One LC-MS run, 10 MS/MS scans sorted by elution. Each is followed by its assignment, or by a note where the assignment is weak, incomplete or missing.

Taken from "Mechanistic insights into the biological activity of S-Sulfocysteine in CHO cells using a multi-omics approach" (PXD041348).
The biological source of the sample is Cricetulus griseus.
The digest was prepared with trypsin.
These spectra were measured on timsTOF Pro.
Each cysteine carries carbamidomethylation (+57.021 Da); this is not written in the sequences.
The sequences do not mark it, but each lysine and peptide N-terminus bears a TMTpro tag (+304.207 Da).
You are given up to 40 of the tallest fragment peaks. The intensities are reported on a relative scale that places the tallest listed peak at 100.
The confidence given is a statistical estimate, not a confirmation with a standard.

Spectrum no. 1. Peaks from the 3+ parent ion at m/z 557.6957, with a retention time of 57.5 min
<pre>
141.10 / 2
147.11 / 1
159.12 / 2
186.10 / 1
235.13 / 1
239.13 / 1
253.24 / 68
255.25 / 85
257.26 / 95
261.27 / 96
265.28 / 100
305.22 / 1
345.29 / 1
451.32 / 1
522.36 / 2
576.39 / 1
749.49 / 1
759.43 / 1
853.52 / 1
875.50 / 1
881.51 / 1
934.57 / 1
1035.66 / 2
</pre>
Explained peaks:
451.32: y1 +K
522.36: y2 +A
749.49: y4 +NL
934.57: y6 +GQ
305.22: cleaved tag
Match: KGQNLAK 0.85
PTMs: only the fixed ones
Theoretical neutral mass: 1670.0661 Da
Backbone bonds with an ion: 4 of 6
Source protein: Vigilin (Hdlbp, G3H4V0)
Observed mass: 1670.065 Da

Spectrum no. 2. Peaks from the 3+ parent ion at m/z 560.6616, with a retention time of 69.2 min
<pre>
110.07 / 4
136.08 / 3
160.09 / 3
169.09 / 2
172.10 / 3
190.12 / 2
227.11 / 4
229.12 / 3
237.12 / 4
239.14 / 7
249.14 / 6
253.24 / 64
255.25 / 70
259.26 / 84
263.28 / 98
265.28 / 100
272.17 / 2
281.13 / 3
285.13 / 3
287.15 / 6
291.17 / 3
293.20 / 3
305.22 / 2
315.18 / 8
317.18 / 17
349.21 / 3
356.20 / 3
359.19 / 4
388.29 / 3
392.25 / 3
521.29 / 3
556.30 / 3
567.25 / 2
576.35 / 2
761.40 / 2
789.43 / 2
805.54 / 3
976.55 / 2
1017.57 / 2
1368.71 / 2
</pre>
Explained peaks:
272.17: y2 +PR
805.54: y4 +TK
392.25: b1 +S
521.29: b2 +E
305.22: cleaved tag
Match: SEPWATKPR 0.40
Observed mass: 1678.963 Da

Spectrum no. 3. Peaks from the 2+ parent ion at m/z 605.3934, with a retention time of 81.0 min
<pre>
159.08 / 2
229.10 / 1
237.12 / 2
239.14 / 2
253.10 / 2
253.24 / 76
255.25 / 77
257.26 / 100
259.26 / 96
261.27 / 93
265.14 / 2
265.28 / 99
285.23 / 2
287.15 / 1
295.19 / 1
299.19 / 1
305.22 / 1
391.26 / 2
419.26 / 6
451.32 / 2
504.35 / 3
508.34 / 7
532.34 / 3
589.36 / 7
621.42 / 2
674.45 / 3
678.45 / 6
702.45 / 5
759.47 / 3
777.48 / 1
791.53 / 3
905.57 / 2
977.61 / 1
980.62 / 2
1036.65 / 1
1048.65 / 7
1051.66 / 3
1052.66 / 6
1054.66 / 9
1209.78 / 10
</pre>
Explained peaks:
451.32: y1 +K
508.34: y2 +G
621.42: y3 +L
678.45: y4 +G
532.34: b3 +AVG
589.36: b4 +G
702.45: b5 +L
759.47: b6 +G
504.35: a3
674.45: a5
1209.78: precursor
Match: AVGGLGK 0.40
Observed mass: 1208.772 Da

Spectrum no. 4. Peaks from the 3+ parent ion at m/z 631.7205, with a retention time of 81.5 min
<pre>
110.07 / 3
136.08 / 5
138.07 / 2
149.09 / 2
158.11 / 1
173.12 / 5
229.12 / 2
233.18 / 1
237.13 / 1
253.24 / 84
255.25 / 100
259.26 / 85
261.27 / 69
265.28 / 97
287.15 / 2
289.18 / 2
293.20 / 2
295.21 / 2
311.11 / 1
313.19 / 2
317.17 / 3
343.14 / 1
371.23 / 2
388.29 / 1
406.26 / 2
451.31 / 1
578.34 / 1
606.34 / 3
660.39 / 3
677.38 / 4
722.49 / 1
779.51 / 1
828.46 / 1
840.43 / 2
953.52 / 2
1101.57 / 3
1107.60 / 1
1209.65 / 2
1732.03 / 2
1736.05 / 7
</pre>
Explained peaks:
451.31: y1 +K
840.43: b4
953.52: b5 +L
Match: ICDFLGKK 0.40
Observed mass: 1892.140 Da

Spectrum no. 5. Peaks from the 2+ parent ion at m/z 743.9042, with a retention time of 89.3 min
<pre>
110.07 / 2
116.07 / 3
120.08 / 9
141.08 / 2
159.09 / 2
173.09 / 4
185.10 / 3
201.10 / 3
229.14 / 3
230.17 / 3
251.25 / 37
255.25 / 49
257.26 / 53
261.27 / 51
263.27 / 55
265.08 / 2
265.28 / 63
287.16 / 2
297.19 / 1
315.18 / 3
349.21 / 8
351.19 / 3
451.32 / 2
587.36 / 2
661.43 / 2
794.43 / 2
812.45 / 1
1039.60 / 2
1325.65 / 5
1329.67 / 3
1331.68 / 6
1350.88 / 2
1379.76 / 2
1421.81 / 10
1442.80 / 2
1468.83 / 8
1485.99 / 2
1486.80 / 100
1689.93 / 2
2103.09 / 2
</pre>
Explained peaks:
812.45: b5
794.43: b5-H2O
1486.80: precursor
120.08: imm F
Match: GFTTTVQCLR 0.55
Observed mass: 1485.794 Da

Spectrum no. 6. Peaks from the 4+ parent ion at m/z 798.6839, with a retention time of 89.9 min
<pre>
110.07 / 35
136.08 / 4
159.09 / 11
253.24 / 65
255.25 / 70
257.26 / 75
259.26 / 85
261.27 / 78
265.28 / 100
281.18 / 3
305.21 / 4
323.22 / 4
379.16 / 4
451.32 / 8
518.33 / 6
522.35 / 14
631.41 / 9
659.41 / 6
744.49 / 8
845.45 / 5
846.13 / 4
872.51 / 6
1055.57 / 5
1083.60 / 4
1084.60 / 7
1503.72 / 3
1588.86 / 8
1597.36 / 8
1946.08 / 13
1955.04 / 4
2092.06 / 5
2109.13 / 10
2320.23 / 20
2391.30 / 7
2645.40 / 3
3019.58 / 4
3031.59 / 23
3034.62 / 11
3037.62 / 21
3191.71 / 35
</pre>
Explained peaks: no ion series assigned
Match: not identified
Observed mass: 3190.706 Da

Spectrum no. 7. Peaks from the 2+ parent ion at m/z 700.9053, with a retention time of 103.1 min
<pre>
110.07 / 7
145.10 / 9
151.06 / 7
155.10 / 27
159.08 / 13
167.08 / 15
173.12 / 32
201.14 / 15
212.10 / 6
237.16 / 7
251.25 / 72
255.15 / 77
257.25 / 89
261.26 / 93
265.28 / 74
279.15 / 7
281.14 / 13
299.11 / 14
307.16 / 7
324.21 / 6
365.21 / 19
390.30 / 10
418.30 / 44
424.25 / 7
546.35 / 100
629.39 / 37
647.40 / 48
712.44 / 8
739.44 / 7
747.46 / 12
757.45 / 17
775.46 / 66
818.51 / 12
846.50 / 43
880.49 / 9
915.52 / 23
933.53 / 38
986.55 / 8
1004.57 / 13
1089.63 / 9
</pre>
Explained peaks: no ion series assigned
Match: unassigned
Observed mass: 1399.796 Da

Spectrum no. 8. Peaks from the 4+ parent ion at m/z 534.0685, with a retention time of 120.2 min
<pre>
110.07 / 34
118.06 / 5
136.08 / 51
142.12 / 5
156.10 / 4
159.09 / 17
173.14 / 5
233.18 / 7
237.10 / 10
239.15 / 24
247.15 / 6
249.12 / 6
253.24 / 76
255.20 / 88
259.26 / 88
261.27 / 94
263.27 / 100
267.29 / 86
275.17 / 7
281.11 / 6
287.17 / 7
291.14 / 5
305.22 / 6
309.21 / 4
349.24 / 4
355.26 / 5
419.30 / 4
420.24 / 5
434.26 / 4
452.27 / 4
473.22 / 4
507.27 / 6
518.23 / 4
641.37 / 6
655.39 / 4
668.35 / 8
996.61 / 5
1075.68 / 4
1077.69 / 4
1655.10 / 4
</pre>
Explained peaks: no ion series assigned
Match: no confident match
Observed mass: 2132.245 Da

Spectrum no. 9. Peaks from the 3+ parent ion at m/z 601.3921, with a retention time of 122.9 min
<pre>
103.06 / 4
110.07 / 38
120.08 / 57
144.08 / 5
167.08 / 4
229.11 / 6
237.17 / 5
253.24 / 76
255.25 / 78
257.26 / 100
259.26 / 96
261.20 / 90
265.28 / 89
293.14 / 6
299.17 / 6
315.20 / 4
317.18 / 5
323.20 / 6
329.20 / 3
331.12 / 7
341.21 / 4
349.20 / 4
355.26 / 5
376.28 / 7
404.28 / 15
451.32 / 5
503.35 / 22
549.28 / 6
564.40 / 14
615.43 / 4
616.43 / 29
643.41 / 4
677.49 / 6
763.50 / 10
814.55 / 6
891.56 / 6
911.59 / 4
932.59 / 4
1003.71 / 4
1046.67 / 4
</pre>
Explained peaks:
451.32: y1 +K
564.40: y2 +L
677.49: y3 +I
814.55: y4 +H
911.59: y5 +P
404.28: b1 +V
503.35: b2 +V
616.43: b3 +I
763.50: b4 +F
891.56: b5 +Q
376.28: a1
110.07: imm H
120.08: imm F
Match: VVIFQPHILK 0.99
PTMs: only the fixed ones
Theoretical neutral mass: 1801.1475 Da
Backbone bonds with an ion: 9 of 9
Observed mass: 1801.154 Da

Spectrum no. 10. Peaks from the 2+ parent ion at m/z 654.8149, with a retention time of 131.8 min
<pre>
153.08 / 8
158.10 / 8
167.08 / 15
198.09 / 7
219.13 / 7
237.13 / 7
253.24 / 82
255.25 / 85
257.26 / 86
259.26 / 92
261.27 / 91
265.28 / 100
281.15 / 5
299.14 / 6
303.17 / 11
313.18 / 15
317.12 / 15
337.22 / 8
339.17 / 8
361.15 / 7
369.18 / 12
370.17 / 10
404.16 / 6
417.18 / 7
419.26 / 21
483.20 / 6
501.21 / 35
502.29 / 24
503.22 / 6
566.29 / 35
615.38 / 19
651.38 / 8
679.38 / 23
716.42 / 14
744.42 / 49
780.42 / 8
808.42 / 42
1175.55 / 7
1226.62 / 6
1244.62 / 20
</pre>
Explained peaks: no ion series assigned
Match: unidentified
Observed mass: 1307.615 Da